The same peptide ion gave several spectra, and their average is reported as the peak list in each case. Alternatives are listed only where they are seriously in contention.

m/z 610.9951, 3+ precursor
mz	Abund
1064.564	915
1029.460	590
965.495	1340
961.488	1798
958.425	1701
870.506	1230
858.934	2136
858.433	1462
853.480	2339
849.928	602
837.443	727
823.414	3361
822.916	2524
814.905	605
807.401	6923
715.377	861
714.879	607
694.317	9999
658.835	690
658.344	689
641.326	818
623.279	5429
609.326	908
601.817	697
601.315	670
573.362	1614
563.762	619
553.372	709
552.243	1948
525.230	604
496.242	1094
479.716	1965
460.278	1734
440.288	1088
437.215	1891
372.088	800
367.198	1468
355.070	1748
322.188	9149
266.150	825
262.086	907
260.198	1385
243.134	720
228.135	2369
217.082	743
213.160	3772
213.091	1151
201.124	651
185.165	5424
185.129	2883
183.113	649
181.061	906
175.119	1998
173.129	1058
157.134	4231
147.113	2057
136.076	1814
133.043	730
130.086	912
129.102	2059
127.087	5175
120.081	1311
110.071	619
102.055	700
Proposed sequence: VILEIDNARLAADDFR 99%
Modified residues: none; Theoretical neutral mass: 1829.9636 Da; Matched intensity: 40%; Bond coverage: 8 of 15; Order taken from the database: V1-I2, L3-R9
Peaks accounted for: 694.317 = y6; 322.188 = y2; 807.401 = y7; 623.279 = y5; 185.165 = a2; 213.160 = b2; 175.119 = y1; 552.243 = y4; 437.215 = y3; 120.081 = immonium F; 102.055 = immonium E

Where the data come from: Sample organism: Homo sapiens. Ions fragmented via HCD.